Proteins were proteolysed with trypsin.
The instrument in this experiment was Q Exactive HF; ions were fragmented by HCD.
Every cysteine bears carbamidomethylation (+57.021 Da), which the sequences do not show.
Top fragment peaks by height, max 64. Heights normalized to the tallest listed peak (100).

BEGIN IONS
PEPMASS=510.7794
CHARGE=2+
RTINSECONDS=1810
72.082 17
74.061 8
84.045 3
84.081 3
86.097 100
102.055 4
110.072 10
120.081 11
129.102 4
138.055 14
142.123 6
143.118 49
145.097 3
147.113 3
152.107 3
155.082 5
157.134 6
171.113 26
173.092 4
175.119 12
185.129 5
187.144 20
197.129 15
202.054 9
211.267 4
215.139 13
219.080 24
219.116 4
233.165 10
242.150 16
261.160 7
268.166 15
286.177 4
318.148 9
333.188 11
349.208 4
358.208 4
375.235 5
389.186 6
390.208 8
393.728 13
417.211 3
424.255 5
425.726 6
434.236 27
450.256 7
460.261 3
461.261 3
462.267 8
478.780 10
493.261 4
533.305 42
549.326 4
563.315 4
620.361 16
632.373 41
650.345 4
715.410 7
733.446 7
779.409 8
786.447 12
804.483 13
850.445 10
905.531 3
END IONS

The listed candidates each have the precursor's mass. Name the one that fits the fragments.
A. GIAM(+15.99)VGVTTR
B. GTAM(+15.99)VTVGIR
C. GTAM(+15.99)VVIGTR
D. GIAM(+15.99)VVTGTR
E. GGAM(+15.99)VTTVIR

Best fit: D
Per candidate, the matched b and y ions number 10 for A, 1 for B, 2 for C, 12 for D and 1 for E.

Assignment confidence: 99%
Annotated peaks: 175.119 y1, 333.188 y3, 434.236 y4, 533.305 y5, 632.373 y6, 779.409 y7, 390.208 y7++, 850.445 y8, 425.726 y8++, 171.113 b2, 242.150 b3, 389.186 b4, 417.211 y4-NH3, 715.410 y7-CH4SO, 358.208 y7-CH4SO++, 786.447 y8-CH4SO, 393.728 y8-CH4SO++, 424.255 b5-CH4SO, 143.118 a2, 478.780 prec-CH4SO++, 157.134 int IA-CO, 185.129 int IA, 219.080 int AM(+15.99), 318.148 int AM(+15.99)V, 72.082 immonium V, 74.061 immonium T, 86.097 immonium L/I